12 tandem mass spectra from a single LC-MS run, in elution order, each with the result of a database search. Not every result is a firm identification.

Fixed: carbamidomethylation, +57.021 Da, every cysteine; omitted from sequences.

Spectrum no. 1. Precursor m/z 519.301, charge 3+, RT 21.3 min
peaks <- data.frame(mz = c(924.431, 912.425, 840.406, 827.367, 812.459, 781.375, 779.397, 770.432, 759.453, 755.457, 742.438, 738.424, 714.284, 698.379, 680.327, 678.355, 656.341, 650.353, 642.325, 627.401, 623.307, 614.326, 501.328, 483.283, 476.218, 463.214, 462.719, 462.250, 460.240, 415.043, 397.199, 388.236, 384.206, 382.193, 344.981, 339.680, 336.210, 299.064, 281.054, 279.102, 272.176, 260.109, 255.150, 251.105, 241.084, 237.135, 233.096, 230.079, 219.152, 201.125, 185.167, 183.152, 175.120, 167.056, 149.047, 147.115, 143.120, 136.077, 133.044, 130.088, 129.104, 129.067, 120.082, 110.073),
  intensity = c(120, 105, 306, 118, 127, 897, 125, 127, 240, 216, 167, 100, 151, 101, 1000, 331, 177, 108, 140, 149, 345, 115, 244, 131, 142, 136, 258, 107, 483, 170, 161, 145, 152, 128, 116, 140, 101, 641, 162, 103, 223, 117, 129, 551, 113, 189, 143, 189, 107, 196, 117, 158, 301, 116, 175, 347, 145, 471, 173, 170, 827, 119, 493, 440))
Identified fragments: -
Sequence: unknown

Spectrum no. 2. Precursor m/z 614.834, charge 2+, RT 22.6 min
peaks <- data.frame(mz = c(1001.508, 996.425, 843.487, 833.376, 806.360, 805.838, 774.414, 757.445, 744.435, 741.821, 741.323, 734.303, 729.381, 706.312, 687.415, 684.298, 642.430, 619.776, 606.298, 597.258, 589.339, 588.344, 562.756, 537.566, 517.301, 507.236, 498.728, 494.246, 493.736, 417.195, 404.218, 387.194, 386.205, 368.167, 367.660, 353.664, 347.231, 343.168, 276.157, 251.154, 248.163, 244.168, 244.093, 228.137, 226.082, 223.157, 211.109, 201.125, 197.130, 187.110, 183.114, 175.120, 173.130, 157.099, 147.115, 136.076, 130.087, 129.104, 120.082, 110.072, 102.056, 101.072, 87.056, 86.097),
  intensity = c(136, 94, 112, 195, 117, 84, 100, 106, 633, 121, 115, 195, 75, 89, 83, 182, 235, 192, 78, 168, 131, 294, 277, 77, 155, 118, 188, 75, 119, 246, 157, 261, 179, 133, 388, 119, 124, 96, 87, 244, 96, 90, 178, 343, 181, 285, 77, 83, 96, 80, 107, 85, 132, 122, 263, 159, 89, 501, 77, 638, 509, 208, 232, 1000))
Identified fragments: 86.097 [immonium L/I] | 102.056 [immonium E] | 129.104 [y1-H2O] | 228.137 [b2] | 147.115 [y1] | 642.430 [y6] | 87.056 [immonium N] | 684.298 [b6] | 1001.508 [y9] | 347.231 [y3] | 757.445 [y7] | 343.168 [b3] | 248.163 [y2] | 130.087 [y1-NH3] | 211.109 [b2-NH3]
Sequence: LNDEDPVVVTK
Reliability: very strong
Bonds covered: 8 of 10
Source protein: Junction plakoglobin (JUP, P14923)
Location: 151-161

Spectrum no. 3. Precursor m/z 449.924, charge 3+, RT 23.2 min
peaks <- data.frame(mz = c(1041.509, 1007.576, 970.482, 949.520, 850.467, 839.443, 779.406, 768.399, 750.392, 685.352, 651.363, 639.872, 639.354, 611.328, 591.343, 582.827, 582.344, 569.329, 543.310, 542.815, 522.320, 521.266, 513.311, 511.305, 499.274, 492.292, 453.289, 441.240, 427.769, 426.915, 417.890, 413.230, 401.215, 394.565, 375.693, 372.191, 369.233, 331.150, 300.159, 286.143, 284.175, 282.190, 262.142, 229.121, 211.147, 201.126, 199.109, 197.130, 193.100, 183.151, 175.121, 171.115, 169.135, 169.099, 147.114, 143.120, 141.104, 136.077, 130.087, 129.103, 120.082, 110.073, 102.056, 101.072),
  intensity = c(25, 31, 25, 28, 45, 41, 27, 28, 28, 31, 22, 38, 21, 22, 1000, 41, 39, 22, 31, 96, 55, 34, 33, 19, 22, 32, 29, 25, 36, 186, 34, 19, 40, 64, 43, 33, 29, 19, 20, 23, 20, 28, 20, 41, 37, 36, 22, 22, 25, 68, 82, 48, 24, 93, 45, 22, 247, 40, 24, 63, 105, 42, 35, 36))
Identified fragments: 175.121 [y1] | 522.320 [y4] | 850.467 [y7] | 110.073 [immonium H] | 229.121 [b2] | 201.126 [a2] | 101.072 [immonium Q] | 102.056 [immonium E] | 949.520 [y8] | 569.329 [b6] | 651.363 [y5] | 300.159 [b3]
Sequence: LDAVVAQEPLHR
Reliability: strong
Bonds covered: 8 of 11
Source protein: 116 kDa U5 small nuclear ribonucleoprotein component (EFTUD2, Q15029)
Location: 792-803

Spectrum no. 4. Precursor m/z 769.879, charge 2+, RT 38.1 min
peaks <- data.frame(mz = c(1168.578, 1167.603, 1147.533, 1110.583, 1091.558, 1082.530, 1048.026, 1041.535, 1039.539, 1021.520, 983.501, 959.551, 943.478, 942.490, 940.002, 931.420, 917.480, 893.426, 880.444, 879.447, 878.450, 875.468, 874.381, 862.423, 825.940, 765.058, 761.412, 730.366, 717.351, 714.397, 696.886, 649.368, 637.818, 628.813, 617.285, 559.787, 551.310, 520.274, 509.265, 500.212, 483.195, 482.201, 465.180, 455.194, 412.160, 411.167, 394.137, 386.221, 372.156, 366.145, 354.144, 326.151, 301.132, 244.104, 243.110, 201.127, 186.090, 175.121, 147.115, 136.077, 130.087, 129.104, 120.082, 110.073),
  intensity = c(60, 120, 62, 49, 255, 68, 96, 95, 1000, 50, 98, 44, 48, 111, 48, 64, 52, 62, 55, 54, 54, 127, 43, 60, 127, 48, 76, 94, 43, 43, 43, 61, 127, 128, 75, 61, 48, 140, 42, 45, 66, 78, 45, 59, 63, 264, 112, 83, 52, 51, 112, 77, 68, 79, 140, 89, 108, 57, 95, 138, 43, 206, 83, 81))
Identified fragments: 1039.539 [y8] | 411.167 [b5-H2O] | 129.104 [y1-H2O] | 520.274 [y8 2+] | 243.110 [internal-GGQ] | 136.077 [immonium Y] | 1167.603 [y10] | 354.144 [b4-H2O] | 942.490 [y7] | 147.115 [y1] | 730.366 [internal-PPMYQL] | 482.201 [b6-H2O] | 617.285 [internal-PPMYQ] | 483.195 [b6-NH3] | 372.156 [b4] | 1110.583 [y9] | 500.212 [b6] | 714.397 [y5] | 130.087 [y1-NH3]
Sequence: EGGQGAPPMYQLYK
Reliability: strong
Bonds covered: 6 of 13
Source protein: DNA-dependent protein kinase catalytic subunit (PRKDC, P78527)
Location: 950-963

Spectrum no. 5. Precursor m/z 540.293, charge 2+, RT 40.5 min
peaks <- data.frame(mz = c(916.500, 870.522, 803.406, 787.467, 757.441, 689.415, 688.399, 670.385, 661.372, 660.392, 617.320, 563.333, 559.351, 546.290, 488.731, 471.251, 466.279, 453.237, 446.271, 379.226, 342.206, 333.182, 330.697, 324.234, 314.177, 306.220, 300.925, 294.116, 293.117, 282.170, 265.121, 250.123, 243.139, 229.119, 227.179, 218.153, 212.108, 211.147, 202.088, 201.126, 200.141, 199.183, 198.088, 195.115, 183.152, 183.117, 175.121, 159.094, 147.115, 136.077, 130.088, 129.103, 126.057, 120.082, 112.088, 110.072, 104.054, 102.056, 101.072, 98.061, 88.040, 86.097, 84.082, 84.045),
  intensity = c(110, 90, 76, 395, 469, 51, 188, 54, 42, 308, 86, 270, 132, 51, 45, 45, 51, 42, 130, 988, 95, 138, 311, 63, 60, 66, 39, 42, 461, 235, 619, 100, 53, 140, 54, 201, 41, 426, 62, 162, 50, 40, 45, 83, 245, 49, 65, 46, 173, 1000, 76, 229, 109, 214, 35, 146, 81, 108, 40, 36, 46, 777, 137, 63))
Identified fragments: 136.077 [immonium Y] | 86.097 [immonium L/I] | 265.121 [a2] | 293.117 [b2] | 787.467 [y7] | 129.103 [y1-H2O] | 218.153 [y2] | 688.399 [y6] | 147.115 [y1] | 201.126 [y2-NH3] | 333.182 [y3] | 84.082 [immonium K-NH3] | 559.351 [y5] | 446.271 [y4] | 916.500 [y8] | 102.056 [immonium E] | 342.206 [internal-VEI] | 130.088 [y1-NH3] | 84.045 [immonium E-H2O] | 670.385 [y6-H2O] | 227.179 [internal-IL] | 243.139 [internal-EI] | 200.141 [y2-H2O] | 88.040 [immonium D] | 471.251 [internal-EVEI] | 199.183 [internal-IL-CO]
Sequence: YEVEILDAK
Reliability: very strong
Bonds covered: 8 of 8
Source protein: Very-long-chain enoyl-CoA reductase (TECR, Q9NZ01)
Location: 4-12

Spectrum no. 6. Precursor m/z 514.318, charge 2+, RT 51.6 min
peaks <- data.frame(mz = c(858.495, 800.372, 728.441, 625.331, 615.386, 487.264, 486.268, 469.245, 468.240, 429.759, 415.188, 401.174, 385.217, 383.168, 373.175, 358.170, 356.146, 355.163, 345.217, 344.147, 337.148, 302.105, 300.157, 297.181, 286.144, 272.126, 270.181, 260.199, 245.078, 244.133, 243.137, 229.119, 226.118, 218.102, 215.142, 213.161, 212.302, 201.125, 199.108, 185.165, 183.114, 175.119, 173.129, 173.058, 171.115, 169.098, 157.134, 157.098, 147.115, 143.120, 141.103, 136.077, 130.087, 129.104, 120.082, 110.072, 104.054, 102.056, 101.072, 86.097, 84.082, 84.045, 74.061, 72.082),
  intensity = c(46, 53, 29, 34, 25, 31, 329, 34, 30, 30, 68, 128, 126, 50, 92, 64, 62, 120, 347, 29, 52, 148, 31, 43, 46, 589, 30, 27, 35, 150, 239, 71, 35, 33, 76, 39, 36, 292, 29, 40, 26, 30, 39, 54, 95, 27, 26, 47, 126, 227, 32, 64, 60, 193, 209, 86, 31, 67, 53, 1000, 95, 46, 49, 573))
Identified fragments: 86.097 [immonium L/I] | 201.125 [a2] | 243.137 [y4-NH3 2+] | 129.104 [y1-H2O] | 147.115 [y1] | 84.082 [immonium K-NH3] | 229.119 [b2] | 130.087 [y1-NH3] | 101.072 [immonium Q] | 84.045 [immonium Q-NH3] | 300.157 [b3] | 260.199 [y2] | 615.386 [y5]
Sequence: LDALLNQLK
Reliability: weak

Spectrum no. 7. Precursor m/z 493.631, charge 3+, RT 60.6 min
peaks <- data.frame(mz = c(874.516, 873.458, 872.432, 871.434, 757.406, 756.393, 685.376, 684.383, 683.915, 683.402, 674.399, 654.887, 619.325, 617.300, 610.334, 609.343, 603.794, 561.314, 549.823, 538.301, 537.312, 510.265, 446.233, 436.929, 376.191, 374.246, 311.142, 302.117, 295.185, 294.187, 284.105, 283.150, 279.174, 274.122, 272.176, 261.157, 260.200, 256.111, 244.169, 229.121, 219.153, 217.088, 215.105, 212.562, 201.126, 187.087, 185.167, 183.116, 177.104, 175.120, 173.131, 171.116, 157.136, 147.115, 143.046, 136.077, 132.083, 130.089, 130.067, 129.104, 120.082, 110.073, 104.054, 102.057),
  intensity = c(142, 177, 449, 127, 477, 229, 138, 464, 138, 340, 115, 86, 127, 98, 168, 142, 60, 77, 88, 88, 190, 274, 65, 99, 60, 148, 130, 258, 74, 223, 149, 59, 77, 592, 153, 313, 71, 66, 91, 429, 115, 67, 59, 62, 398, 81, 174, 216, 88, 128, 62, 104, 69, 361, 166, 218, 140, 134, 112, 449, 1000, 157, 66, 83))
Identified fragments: 129.104 [y1-H2O] | 147.115 [y1] | 683.402 [y13 2+] | 610.334 [b12 2+] | 110.073 [immonium H] | 874.516 [y8] | 130.089 [y1-NH3] | 674.399 [y6] | 171.116 [b2] | 436.929 [y12 3+] | 549.823 [y10 2+] | 654.887 [y12 2+] | 102.057 [immonium E] | 561.314 [y5] | 260.200 [y2]
Sequence: IGPLSHSILTEAIK
Reliability: moderate

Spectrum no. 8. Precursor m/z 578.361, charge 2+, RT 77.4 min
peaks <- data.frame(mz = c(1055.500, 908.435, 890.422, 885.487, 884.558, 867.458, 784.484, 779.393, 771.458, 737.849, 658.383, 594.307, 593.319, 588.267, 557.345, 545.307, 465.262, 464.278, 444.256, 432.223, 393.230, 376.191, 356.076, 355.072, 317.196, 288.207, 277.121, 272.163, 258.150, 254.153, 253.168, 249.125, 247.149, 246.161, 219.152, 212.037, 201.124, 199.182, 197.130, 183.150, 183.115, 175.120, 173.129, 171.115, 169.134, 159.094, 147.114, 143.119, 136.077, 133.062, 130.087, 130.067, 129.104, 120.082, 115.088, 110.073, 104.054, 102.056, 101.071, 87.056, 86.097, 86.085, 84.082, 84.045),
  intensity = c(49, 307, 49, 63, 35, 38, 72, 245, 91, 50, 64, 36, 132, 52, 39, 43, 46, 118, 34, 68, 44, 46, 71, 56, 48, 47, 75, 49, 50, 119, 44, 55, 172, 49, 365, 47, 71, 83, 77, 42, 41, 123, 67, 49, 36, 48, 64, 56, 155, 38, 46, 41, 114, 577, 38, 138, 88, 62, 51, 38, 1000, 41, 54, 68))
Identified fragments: 86.097 [immonium L/I] | 254.153 [b3-H2O] | 129.104 [y1-H2O] | 771.458 [y7] | 658.383 [y6] | 147.114 [y1] | 84.082 [immonium K-NH3] | 272.163 [b3] | 130.087 [y1-NH3] | 884.558 [y8]
Sequence: GTLILSPVDIK
Reliability: weak

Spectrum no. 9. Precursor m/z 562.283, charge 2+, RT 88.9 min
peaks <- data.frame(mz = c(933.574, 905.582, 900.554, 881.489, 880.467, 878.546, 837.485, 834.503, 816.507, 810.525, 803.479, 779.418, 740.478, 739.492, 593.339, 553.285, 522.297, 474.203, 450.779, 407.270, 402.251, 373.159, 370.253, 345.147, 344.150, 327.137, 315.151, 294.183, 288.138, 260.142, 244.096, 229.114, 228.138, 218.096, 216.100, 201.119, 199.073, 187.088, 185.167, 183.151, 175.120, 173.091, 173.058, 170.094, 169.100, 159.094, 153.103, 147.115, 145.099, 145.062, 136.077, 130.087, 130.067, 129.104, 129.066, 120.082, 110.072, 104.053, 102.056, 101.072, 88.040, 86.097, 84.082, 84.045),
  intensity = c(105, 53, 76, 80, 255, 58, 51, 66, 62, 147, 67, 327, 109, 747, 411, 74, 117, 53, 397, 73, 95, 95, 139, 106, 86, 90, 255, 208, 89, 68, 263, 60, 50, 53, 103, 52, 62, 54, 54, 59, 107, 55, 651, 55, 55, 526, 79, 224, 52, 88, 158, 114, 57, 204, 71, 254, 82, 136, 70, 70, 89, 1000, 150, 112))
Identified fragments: 86.097 [immonium L/I] | 173.058 [b2] | 159.094 [immonium W] | 593.339 [y5] | 779.418 [y6] | 244.096 [b3] | 880.467 [y7] | 120.082 [immonium F] | 147.115 [y1] | 294.183 [y2] | 129.104 [y1-H2O] | 84.082 [immonium K-NH3] | 522.297 [y4] | 130.087 [y1-NH3] | 345.147 [b4] | 216.100 [a3] | 327.137 [b4-H2O] | 288.138 [internal-TW] | 88.040 [a1] | 145.062 [a2] | 407.270 [y3] | 129.066 [internal-GA] | 101.072 [internal-GA-CO] | 260.142 [internal-TW-CO] | 474.203 [internal-TWAD]
Sequence: DGATWADIFK
Reliability: very strong
Bonds covered: 8 of 9
Source protein: Putative phospholipase B-like 2 (PLBD2, Q8NHP8)
Location: 358-367

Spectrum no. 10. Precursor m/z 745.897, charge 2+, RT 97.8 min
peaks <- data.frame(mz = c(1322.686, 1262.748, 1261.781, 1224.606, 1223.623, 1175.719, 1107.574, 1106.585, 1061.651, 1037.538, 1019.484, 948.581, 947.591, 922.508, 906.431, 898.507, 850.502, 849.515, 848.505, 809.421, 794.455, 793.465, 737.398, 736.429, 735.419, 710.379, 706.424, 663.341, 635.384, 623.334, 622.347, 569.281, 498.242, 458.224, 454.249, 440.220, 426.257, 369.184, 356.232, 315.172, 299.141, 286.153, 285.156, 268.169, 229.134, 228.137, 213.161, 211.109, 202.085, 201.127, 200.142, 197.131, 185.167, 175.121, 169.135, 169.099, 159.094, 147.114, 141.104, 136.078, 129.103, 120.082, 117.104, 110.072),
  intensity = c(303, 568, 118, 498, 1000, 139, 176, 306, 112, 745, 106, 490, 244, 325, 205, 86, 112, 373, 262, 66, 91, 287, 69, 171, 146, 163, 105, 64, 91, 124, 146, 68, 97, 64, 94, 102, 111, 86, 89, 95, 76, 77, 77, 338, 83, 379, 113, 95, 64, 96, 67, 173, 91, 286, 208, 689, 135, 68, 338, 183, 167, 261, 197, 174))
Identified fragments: 1223.623 [y10] | 1037.538 [y9] | 169.099 [b2] | 268.169 [b3] | 141.104 [a2] | 922.508 [y8] | 1322.686 [y11] | 793.465 [y7] | 175.121 [y1] | 120.082 [immonium F] | 169.135 [internal-PV-CO] | 197.131 [internal-PV] | 710.379 [y12 2+] | 159.094 [immonium W] | 426.257 [a4] | 706.424 [y6] | 498.242 [internal-PVWD] | 454.249 [b4] | 569.281 [b5]
Sequence: APVWDESASFLIR
Reliability: very strong
Bonds covered: 8 of 12
Source protein: Extended synaptotagmin-1 (ESYT1, Q9BSJ8)
Location: 842-854

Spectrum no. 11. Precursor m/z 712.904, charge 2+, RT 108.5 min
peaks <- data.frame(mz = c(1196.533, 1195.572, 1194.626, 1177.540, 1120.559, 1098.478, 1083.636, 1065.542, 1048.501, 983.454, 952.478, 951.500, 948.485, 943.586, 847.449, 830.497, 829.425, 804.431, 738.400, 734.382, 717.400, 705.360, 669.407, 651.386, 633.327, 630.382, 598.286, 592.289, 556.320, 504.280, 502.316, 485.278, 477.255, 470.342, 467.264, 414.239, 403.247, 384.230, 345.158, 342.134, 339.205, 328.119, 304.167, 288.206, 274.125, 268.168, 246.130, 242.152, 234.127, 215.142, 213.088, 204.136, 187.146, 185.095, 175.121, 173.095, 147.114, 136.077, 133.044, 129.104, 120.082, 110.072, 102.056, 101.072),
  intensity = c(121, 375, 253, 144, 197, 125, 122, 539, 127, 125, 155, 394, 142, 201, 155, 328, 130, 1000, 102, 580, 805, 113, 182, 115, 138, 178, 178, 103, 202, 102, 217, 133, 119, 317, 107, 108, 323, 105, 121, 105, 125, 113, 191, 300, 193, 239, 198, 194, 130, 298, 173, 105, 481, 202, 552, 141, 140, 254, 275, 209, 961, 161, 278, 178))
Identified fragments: 175.121 [y1] | 133.044 [immonium C(cam)] | 556.320 [b6] | 669.407 [b7] | 101.072 [immonium Q] | 485.278 [b5] | 829.425 [b8] | 651.386 [b7-H2O] | 467.264 [b5-H2O]
Sequence: SRLAGALCPQVPR
Reliability: very weak
Close rivals: DPECQVILPLLK (very weak)

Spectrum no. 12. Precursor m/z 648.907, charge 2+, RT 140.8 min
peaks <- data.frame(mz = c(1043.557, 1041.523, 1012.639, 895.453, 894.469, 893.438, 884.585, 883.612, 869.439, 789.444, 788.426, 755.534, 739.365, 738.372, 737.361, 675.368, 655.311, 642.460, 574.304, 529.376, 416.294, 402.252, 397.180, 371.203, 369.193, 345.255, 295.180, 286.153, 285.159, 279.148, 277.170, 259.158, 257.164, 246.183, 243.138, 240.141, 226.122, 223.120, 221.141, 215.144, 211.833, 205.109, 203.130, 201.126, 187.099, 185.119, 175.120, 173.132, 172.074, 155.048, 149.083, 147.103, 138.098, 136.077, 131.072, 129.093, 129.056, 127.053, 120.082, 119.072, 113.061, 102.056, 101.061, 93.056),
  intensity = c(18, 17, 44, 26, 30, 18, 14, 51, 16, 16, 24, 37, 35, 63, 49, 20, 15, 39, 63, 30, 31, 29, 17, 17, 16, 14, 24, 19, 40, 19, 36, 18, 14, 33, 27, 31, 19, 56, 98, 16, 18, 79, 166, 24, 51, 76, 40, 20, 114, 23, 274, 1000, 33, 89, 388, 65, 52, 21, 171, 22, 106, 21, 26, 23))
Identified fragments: 172.074 [b2] | 883.612 [y8] | 1012.639 [y9] | 285.159 [b3] | 642.460 [y6] | 755.534 [y7] | 246.183 [y2] | 416.294 [y4] | 529.376 [y5] | 155.048 [b2-NH3] | 102.056 [immonium E] | 397.180 [b4-NH3] | 345.255 [y3] | 257.164 [a3]
Sequence: GNLEQLLLAVVK
Reliability: strong
Bonds covered: 9 of 11
Source protein: Annexin A5 (ANXA5, P08758)
Location: 231-242

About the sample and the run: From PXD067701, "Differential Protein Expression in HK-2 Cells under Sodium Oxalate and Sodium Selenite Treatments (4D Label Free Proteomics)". Derived from Homo sapiens. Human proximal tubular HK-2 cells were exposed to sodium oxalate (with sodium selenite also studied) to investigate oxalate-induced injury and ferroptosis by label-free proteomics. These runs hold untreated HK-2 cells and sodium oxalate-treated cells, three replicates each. Sample details: strain: HK-2; material: cells. Protein digestion was performed with trypsin. Instrument: Q Exactive (fragmentation by HCD).